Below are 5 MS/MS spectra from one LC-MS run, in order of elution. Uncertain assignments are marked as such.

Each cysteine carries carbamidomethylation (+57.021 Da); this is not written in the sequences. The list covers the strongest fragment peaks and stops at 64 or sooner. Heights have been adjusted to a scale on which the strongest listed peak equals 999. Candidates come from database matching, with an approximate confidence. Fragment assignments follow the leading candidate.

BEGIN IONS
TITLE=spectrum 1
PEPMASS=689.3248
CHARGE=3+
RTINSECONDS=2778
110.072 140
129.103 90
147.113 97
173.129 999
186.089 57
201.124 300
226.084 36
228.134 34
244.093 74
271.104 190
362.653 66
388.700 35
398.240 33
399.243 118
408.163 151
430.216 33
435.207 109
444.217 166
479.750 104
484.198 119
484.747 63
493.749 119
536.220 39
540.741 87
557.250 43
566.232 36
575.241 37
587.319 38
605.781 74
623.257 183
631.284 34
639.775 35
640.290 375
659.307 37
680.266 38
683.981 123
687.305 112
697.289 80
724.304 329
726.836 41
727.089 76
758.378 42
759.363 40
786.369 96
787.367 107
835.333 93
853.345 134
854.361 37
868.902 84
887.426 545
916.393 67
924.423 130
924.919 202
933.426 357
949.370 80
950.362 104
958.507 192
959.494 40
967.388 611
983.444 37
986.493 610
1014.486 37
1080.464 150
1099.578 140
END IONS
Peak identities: 110.072 H immonium; 173.129 a(2); 186.089 internal-GQ; 201.124 b(2); 226.084 internal-NE-H2O; 228.134 internal-QV; 244.093 internal-NE; 271.104 y(2); 362.653 y(6) 2+; 398.240 internal-GQVI; 408.163 y(3); 435.207 b(8)-H2O 2+; 444.217 b(8) 2+; 484.198 y(8) 2+; 484.747 b(9)-H2O 2+; 493.749 b(9) 2+; 536.220 y(4); 540.741 y(9) 2+; 587.319 b(5); 623.257 y(5); 724.304 y(6); 759.363 b(7); 835.333 y(7)-H2O; 853.345 y(7); 868.902 y(15) 2+; 887.426 b(8); 924.423 y(16)-H2O 2+; 924.919 y(16)-NH3 2+; 933.426 y(16) 2+; 949.370 y(8)-H2O; 950.362 y(8)-NH3; 967.388 y(8); 986.493 b(9); 1080.464 y(9); 1099.578 b(10)
Candidate: TVETRDGQVINETSQHHD 0.99
Backbone bonds with an ion: 13 of 17
Source protein: Vimentin (VIM, P08670)
Order not fixed by the main ion series: T1-V2, T4-R5, D6-G7, H17-D18

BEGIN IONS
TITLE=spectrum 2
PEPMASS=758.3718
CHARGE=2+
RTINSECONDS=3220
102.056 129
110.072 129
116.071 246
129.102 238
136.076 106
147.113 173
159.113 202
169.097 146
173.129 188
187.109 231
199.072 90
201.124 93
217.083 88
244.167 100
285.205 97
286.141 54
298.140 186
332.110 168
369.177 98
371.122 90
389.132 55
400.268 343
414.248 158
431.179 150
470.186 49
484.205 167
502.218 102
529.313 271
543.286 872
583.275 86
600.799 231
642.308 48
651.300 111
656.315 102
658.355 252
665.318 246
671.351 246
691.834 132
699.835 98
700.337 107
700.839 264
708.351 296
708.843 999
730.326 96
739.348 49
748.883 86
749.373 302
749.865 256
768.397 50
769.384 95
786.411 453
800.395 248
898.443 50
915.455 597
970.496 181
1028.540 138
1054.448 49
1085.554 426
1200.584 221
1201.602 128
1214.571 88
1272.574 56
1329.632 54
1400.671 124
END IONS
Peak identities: 102.056 E immonium; 116.071 y(1); 159.113 a(2); 169.097 b(2)-H2O; 187.109 b(2); 199.072 internal-SE-H2O; 217.083 internal-SE; 244.167 y(2); 285.205 internal-RK; 286.141 internal-N[Deamidated]GL; 298.140 b(3)-H2O; 332.110 internal-SEN[Deamidated]; 389.132 internal-SEN[Deamidated]G; 400.268 y(3); 414.248 internal-ERK; 431.179 b(4); 470.186 b(5)-H2O; 529.313 y(4); 543.286 y(9) 2+; 583.275 b(6)-H2O; 600.799 y(10) 2+; 656.315 y(11)-H2O 2+; 658.355 y(5); 665.318 y(11) 2+; 691.834 b(12)-H2O 2+; 699.835 y(12)-H2O 2+; 700.337 y(12)-H2O 2+ 13C; 700.839 b(12) 2+; 708.843 y(12) 2+; 730.326 b(7); 768.397 y(6)-H2O; 769.384 y(6)-NH3; 786.411 y(6); 915.455 y(7); 1028.540 y(8); 1085.554 y(9); 1200.584 y(10); 1272.574 b(11); 1329.632 y(11); 1400.671 b(12)
Candidate: VSEN[Deamidated]GLEQEERKP 0.99
Backbone bonds with an ion: 12 of 12
Source protein: Uncharacterized protein MISP3 (MISP3, Q96FF7)
Order not fixed by the main ion series: none

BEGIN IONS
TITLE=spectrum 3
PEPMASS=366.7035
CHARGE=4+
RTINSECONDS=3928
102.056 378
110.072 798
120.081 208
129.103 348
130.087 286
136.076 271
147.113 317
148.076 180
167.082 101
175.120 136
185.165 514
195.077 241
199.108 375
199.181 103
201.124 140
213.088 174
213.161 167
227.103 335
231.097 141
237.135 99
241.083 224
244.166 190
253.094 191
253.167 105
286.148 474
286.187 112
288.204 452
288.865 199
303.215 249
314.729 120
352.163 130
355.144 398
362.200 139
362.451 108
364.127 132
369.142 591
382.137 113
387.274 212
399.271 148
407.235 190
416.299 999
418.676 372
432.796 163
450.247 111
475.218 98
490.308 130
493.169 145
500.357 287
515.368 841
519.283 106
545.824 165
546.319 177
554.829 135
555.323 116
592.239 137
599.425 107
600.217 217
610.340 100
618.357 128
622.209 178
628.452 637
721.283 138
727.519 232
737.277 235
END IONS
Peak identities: 102.056 E immonium; 110.072 H immonium; 129.103 y(1)-H2O; 130.087 y(1)-NH3; 147.113 y(1); 185.165 internal-VL-CO; 199.108 a(2); 213.161 internal-VL; 227.103 b(2); 237.135 internal-HV; 253.094 internal-DH; 286.187 y(2)-NH3; 288.865 y(7) 3+; 303.215 y(2); 314.729 y(5) 2+; 352.163 internal-DHV; 362.200 precursor-H2O 4+; 362.451 precursor-NH3 4+; 364.127 internal-EDH-H2O; 369.142 b(6) 2+; 382.137 internal-EDH; 399.271 y(3)-NH3; 416.299 y(3); 418.676 b(7) 2+; 432.796 y(7) 2+; 475.218 b(8) 2+; 490.308 y(8) 2+; 515.368 y(4); 545.824 y(9)-H2O 2+; 546.319 y(9)-NH3 2+; 554.829 y(9) 2+; 600.217 b(5); 610.340 y(10)-H2O 2+; 628.452 y(5); 727.519 y(6); 737.277 b(6)
Candidate: PEEEDHVLVLRK 0.99
Backbone bonds with an ion: 10 of 11
Source protein: Protein disulfide-isomerase (P4HB, P07237)
Order not fixed by the main ion series: P1-E2

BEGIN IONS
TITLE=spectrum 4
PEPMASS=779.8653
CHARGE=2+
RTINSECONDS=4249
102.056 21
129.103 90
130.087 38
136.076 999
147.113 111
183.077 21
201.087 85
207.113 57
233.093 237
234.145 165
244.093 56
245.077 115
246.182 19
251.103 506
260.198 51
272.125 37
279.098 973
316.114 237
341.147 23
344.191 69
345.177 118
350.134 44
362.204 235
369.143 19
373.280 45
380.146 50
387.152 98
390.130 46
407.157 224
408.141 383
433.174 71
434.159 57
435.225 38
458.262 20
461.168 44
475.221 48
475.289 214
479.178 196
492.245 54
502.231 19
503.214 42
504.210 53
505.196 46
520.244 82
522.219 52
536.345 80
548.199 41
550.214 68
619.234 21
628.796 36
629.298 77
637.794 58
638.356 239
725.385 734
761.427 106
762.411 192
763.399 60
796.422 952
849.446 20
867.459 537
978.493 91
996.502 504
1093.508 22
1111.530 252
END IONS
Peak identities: 102.056 E immonium; 129.103 y(1)-H2O; 130.087 y(1)-NH3; 136.076 Y immonium; 147.113 y(1); 183.077 internal-EA-H2O; 201.087 internal-EA; 233.093 internal-SY-H2O; 234.145 y(2); 245.077 internal-DE; 251.103 internal-SY; 272.125 internal-EAA; 279.098 internal-YD; 316.114 internal-DEA; 344.191 y(3)-H2O; 345.177 y(3)-NH3; 362.204 y(3); 387.152 internal-DEAA; 390.130 internal-YDE-H2O; 408.141 internal-YDE; 435.225 internal-ASYI; 458.262 y(4)-NH3; 475.289 y(4); 479.178 internal-YDEA; 492.245 internal-SYIQ; 628.796 y(11)-H2O 2+; 637.794 y(11) 2+; 638.356 y(5); 725.385 y(6); 796.422 y(7); 849.446 y(8)-H2O; 867.459 y(8); 978.493 y(9)-H2O; 996.502 y(9); 1111.530 y(10)
Candidate: [Acetyl]-NKYDEAASYIQSK 0.60; else NK[Acetyl]YDEAASYIQSK 0.25
Source protein: Guanine nucleotide-binding protein G(i) subunit alpha-2 (GNAI2, P04899)

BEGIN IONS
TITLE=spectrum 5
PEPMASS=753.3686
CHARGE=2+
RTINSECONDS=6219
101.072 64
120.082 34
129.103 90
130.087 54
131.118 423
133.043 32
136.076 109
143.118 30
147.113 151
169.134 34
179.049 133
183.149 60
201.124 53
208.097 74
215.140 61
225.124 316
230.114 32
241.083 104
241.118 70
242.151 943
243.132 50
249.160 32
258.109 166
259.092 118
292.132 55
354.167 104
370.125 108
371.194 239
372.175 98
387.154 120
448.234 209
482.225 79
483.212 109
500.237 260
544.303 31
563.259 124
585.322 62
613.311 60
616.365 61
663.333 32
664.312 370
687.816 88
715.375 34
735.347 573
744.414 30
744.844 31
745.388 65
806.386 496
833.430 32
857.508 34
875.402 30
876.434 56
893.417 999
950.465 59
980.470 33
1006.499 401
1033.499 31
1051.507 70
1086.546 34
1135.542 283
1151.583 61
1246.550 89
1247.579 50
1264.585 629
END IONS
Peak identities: 101.072 Q immonium; 133.043 C(cam) immonium; 179.049 y(1); 201.124 internal-LS; 215.140 internal-EL-CO; 225.124 b(2)-NH3; 230.114 internal-SAA; 241.083 internal-EE-H2O; 242.151 b(2); 243.132 internal-EL; 258.109 internal-QE; 259.092 internal-EE; 292.132 y(2); 354.167 b(3)-NH3; 371.194 b(3); 372.175 internal-EEL; 387.154 internal-QEE; 448.234 y(3); 482.225 b(4)-H2O; 483.212 b(4)-NH3; 500.237 b(4); 563.259 y(4); 664.312 y(5); 687.816 y(12)-H2O 2+; 735.347 y(6); 806.386 y(7); 875.402 y(8)-H2O; 893.417 y(8); 1006.499 y(9); 1135.542 y(10); 1264.585 y(11)
Candidate: LQEELSAATDRIC 0.99
Backbone bonds with an ion: 11 of 12
Source protein: RUN and FYVE domain-containing protein 1 (RUFY1, Q96T51)
Order not fixed by the main ion series: L1-Q2

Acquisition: This sample is of Homo sapiens origin. Tandem mass spectra were obtained by HCD.